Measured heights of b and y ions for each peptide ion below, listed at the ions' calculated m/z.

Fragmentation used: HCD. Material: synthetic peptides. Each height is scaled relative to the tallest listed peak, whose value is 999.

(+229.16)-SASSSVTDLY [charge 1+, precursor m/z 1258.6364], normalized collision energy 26
317.202:30 (b1)
388.239:60 (b2)
475.271:70 (b3)
562.303:80 (b4)
649.335:160 (b5)
748.404:330 (b6)
849.452:180 (b7)
942.441:10 (y9)
964.478:999 (b8)
1077.562:689 (b9)

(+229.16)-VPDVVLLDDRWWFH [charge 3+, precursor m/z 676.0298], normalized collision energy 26
156.077:669 (y1)
303.145:200 (y2)
329.239:110 (b1)
416.206:130 (y5²⁺)
473.720:180 (y6²⁺)
489.224:30 (y3)
541.318:90 (b3)
587.775:50 (y8²⁺)
640.387:170 (b4)
644.317:60 (y9²⁺)
693.851:20 (y10²⁺)
739.455:210 (b5)
743.385:70 (y11²⁺)
769.432:100 (b11²⁺)
831.405:10 (y5)
849.425:60 (y13²⁺)
852.539:70 (b6)
862.472:390 (b12²⁺)
936.006:999 (b13²⁺)
946.432:20 (y6)
1061.459:80 (y7)
1080.650:60 (b8)
1174.543:70 (y8)
1195.677:50 (b9)
1287.627:40 (y9)

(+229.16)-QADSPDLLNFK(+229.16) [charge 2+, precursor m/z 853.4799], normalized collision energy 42
358.229:609 (b1)
376.276:400 (y1)
429.266:230 (b2)
523.344:290 (y2)
544.293:999 (b3)
631.325:240 (b4)
637.387:250 (y3)
728.378:20 (b5)
750.471:100 (y4)
843.405:519 (b6)
863.555:110 (y5)
956.489:120 (b7)
1069.573:50 (b8)
1075.635:50 (y7)
1162.667:30 (y8)
1183.616:40 (b9)

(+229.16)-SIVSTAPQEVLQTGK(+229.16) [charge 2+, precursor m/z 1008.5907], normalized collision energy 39
317.202:859 (b1)
376.276:240 (y1)
430.286:999 (b2)
433.297:500 (y2)
529.355:749 (b3)
534.345:549 (y3)
614.859:20 (y9²⁺)
616.387:490 (b4)
662.403:370 (y4)
717.434:509 (b5)
775.488:370 (y5)
788.472:529 (b6)
874.556:140 (y6)
1003.599:70 (y7)
1013.583:40 (b8)
1131.657:30 (y8)
1142.625:90 (b9)
1228.710:250 (y9)
1241.694:40 (b10)
1299.747:50 (y10)
1354.778:20 (b11)
1400.795:20 (y11)
1487.827:20 (y12)

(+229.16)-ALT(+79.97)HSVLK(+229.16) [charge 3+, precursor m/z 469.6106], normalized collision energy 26
366.686:120 (b4²⁺)
376.276:460 (y1)
406.763:40 (y5²⁺)
410.202:200 (b5²⁺)
414.291:30 (b2)
459.736:70 (b6²⁺)
489.360:999 (y2)
516.278:50 (b7²⁺)
588.428:400 (y3)
675.460:330 (y4)

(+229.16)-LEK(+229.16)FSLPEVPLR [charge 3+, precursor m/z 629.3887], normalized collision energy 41
175.119:929 (y1)
288.203:30 (y2)
343.254:210 (b1)
355.713:40 (y6²⁺)
385.256:350 (y3)
415.281:160 (b3²⁺)
472.297:210 (b2)
484.324:769 (y4)
488.815:200 (b4²⁺)
532.331:749 (b5²⁺)
588.873:689 (b6²⁺)
613.367:70 (y5)
637.400:70 (b7²⁺)
701.921:999 (b8²⁺)
707.935:110 (y10²⁺)
710.420:589 (y6)
751.455:210 (b9²⁺)
772.456:140 (y11²⁺)
799.982:10 (b10²⁺)
823.504:120 (y7)
856.524:80 (b11²⁺)
910.536:180 (y8)
976.623:40 (b4)
1057.604:150 (y9)
1063.655:70 (b5)
1176.739:50 (b6)
1402.835:20 (b8)
1501.903:30 (b9)

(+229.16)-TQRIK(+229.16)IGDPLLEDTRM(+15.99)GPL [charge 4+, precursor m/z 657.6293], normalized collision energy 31
229.155:20 (y2)
457.622:999 (b8³⁺)
489.973:30 (b9³⁺)
527.668:130 (b10³⁺)
565.362:130 (b11³⁺)
608.377:70 (b12³⁺)
646.719:100 (b13³⁺)
685.930:60 (b8²⁺)
690.360:50 (y6)
790.998:40 (b10²⁺)
800.454:20 (b17³⁺)
805.387:30 (y7)
934.430:30 (y8)
1047.514:20 (y9)
1257.651:50 (y11)

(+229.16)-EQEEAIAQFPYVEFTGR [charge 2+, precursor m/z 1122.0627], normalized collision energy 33
175.119:140 (y1)
232.140:130 (y2)
333.188:80 (y3)
359.213:569 (b1)
480.257:410 (y4)
487.271:340 (b2)
609.299:200 (y5)
616.314:470 (b3)
708.367:90 (y6)
745.357:839 (b4)
816.394:999 (b5)
871.431:40 (y7)
929.478:849 (b6)
968.484:739 (y8)
1000.515:480 (b7)
1115.552:430 (y9)
1128.573:629 (b8)
1243.611:280 (y10)
1275.642:420 (b9)
1314.648:759 (y11)
1427.732:260 (y12)
1498.769:260 (y13)
1627.812:160 (y14)

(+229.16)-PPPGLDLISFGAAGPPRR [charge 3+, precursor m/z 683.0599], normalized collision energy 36
175.119:354 (y1)
263.166:64 (y4²⁺)
291.677:64 (y5²⁺)
362.714:32 (y7²⁺)
391.225:64 (y8²⁺)
464.759:97 (y9²⁺)
508.275:161 (y10²⁺)
525.326:64 (y4)
564.817:64 (y11²⁺)
578.350:161 (b4)
582.347:97 (y5)
621.359:419 (y12²⁺)
653.384:97 (y6)
678.873:32 (y13²⁺)
691.434:97 (b5)
724.421:64 (y7)
781.443:193 (y8)
806.461:999 (b6)
812.452:161 (y16²⁺)
860.978:387 (y17²⁺)
919.545:451 (b7)
928.511:97 (y9)
937.030:193 (b17²⁺)
1015.543:226 (y10)
1032.629:97 (b8)
1119.661:64 (b9)
1128.627:32 (y11)
1241.711:64 (y12)